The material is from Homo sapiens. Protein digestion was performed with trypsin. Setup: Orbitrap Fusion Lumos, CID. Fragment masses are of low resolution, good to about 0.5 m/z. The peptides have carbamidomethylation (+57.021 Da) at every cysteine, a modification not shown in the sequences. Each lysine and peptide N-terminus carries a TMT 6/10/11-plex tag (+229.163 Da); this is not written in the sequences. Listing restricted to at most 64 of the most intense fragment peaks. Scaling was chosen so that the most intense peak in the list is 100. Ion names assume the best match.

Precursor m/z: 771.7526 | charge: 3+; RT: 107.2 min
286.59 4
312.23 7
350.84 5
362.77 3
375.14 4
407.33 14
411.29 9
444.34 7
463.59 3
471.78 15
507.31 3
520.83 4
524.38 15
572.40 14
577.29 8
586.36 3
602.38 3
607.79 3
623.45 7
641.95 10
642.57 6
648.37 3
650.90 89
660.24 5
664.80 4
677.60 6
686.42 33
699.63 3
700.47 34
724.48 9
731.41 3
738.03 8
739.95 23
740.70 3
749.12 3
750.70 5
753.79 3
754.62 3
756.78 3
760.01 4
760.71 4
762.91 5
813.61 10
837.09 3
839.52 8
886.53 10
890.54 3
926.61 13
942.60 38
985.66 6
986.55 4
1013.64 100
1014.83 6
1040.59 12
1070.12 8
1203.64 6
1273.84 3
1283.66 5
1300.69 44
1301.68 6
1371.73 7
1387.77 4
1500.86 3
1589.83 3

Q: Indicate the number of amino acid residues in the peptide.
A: The peptide is 18 residues long.

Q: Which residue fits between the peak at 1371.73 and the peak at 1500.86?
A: Observed 129.13, residue mass 129.04, matched to glutamate (E).

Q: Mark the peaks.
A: y2 +HR = 312.23, y3 +V = 411.29, y4 +L = 524.38, y5 +V = 623.45, y6 +T = 724.48, y6(2+) = 362.77, y7 +D = 839.52, y8 +S = 926.61, y9 +N = 1040.59, y9(2+) = 520.83, y10 +Y = 1203.64, y10(2+) = 602.38, y11 +P = 1300.69, y11(2+) = 650.90, y12 +A = 1371.73, y12(2+) = 686.42, y13 +E = 1500.86, b2 +TL = 444.34, b3 +Q = 572.40, b4 +Q = 700.47, b5 +L = 813.61, b5(2+) = 407.33, b6 +E = 942.60, b6(2+) = 471.78, b7 +A = 1013.64, b9 +PY = 1273.84, b10 +N = 1387.77, b11(2+) +S = 738.03, b12 +D = 1589.83, b17(2+) = 1070.12, y11-NH3 = 1283.66, y11-H2O(2+) = 641.95, b13-H2O(2+) = 837.09, b14-H2O(2+) = 886.53, a7 = 985.66, b7 iso1 = 1014.83, y11 iso1 = 1301.68

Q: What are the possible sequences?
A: TLQQLEAPYNSDTVLVHR
Match probability: 99%

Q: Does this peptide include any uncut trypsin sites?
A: Missed cleavages: none.

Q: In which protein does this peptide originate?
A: Lysine-specific histone demethylase 1A (KDM1A, O60341), residues 234 to 251.

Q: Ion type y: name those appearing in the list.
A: y2, y3, y4, y5, y6, y7, y8, y9, y10, y11, y12 and y13.